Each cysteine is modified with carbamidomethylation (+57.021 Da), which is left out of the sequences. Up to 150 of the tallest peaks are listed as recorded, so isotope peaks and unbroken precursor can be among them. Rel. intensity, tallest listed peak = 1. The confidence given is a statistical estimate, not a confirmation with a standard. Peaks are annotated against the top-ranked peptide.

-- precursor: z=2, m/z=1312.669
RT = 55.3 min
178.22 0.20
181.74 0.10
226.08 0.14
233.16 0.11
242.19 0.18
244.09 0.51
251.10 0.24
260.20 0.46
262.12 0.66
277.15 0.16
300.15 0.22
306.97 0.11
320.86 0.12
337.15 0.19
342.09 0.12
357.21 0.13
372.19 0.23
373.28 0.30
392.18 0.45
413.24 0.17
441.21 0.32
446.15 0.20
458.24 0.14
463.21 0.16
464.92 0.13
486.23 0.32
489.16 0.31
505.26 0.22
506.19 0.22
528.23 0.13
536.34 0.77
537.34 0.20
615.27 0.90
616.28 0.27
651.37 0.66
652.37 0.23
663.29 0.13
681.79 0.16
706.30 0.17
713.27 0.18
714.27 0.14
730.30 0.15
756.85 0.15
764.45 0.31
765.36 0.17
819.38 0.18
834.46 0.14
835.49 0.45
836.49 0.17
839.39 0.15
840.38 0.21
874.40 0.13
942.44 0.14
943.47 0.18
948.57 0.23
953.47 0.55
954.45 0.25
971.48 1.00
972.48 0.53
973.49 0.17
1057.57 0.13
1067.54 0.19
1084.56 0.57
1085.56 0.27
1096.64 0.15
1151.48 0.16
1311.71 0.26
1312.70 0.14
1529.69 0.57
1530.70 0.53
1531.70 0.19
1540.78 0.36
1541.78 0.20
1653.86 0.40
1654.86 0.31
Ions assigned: y_2 = 260.20 | y_3 = 373.28 | y_4 = 536.34 | y_5 = 651.37 | y_6 = 764.45 | y_7 = 835.49 | y_8 = 948.57 | y_13 = 1540.78 | y_14 = 1653.86 | b_3 = 372.19 | b_4 = 486.23 | b_5 = 615.27 | b_6 = 730.30 | b_8 = 971.48 | b_9 = 1084.56 | b_13 = 1529.69 | b_13²⁺ = 765.36 | y_2-H2O = 242.19 | b_6-NH3 = 713.27 | b_7-H2O = 840.38 | b_8-H2O = 953.47 | b_8-NH3 = 954.45 | b_9-NH3 = 1067.54 | b_13-NH3²⁺ = 756.85 | a_4 = 458.24 | int. NE-H2O = 226.08 | int. NE = 244.09 | int. FN = 262.12 | int. YL = 277.15 | int. AID = 300.15 | int. DKI = 357.21 | int. IDY = 392.18 | int. LAID = 413.24 | int. NDTD = 446.15 | int. AIDY = 463.21 | int. IDYL = 505.26 | int. FNED = 506.19 | y_4 M+1 = 537.34 | b_5 M+1 = 616.28 | y_5 M+1 = 652.37 | b_6-NH3 M+1 = 714.27 | y_7 M+1 = 836.49 | b_8 M+1 = 972.48 | b_8 M+2 = 973.49 | b_9 M+1 = 1085.56 | b_13 M+1 = 1530.70 | b_13 M+2 = 1531.70 | y_13 M+1 = 1541.78 | y_14 M+1 = 1654.86
Match: [Gln->pyro-Glu]-QLFNEDKILNDTDFLAIDYLLK
Reliability: confident
Mods: cyclisation to pyroglutamate on the N-terminus
Monoisotopic mass: 2623.3421 Da
Explained intensity: 79%
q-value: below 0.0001
Source protein: Uncharacterized protein (Fjoh_1486, A5FJV6)
Species: Flavobacterium johnsoniae
Order not fixed by the main ion series: Q1-F3, K7-I8, N10-D13, L21-K22

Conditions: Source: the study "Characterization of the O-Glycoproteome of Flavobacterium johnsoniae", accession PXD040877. The sample is from Flavobacterium johnsoniae UW101. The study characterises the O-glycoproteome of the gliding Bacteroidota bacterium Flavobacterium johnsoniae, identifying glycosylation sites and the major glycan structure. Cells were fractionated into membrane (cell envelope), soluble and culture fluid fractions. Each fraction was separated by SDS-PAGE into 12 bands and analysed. Conditions of this sample: strain: UW101; material: soluble fraction; extract: SDS-PAGE gel bands, trypsin digest. Digest: trypsin. Recorded on Orbitrap Fusion Lumos.